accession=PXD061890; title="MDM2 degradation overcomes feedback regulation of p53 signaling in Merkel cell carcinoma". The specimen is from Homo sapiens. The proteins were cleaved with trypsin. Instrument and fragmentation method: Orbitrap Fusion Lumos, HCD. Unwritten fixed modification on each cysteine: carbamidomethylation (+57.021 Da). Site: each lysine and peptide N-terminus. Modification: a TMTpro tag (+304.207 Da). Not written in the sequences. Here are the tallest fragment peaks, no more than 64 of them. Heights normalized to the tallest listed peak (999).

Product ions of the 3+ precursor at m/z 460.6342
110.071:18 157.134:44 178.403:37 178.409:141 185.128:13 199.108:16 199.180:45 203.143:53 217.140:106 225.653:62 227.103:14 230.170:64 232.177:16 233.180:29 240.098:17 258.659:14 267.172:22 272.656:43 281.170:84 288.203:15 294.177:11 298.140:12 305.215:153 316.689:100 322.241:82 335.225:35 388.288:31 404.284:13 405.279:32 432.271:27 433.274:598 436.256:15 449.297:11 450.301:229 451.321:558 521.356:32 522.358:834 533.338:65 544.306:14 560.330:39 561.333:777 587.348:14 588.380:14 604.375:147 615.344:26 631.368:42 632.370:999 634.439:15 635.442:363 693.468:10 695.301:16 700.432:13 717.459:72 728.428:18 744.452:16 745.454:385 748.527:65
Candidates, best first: {"QQALLAK": "99%"}
Modified residues: only the fixed ones
Matched intensity: 77%
Backbone bonds with an ion: 6 of 6
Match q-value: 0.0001
Protein match: DnaJ homolog subfamily C member 2 (DNAJC2, Q99543)
Protein positions: 333-339
Organism: Homo sapiens
Residues the ladder does not order: none
Ions assigned:
110.071 18 ?
157.134 44 internal AL-28
178.403 37 ?
178.409 141 ?
185.128 13 internal AL
199.108 16 ?
199.180 45 ?
203.143 53 ?
217.140 106 ?
225.653 62 ?
227.103 14 ?
230.170 64 ?
232.177 16 ?
233.180 29 ?
240.098 17 ?
258.659 14 ?
267.172 22 ?
272.656 43 ?
281.170 84 ?
288.203 15 ?
294.177 11 ?
298.140 12 ?
305.215 153 tag ion
316.689 100 ?
322.241 82 ?
335.225 35 ?
388.288 31 ?
404.284 13 ?
405.279 32 a1
432.271 27 ?
433.274 598 b1
436.256 15 ?
449.297 11 ?
450.301 229 ?
451.321 558 y1
521.356 32 ?
522.358 834 y2
533.338 65 a2
544.306 14 b2-17
560.330 39 ?
561.333 777 b2
587.348 14 ?
588.380 14 ?
604.375 147 a3
615.344 26 b3-17
631.368 42 ?
632.370 999 b3
634.439 15 ?
635.442 363 y3
693.468 10 ?
695.301 16 ?
700.432 13 ?
717.459 72 a4
728.428 18 b4-17
744.452 16 ?
745.454 385 b4
748.527 65 y4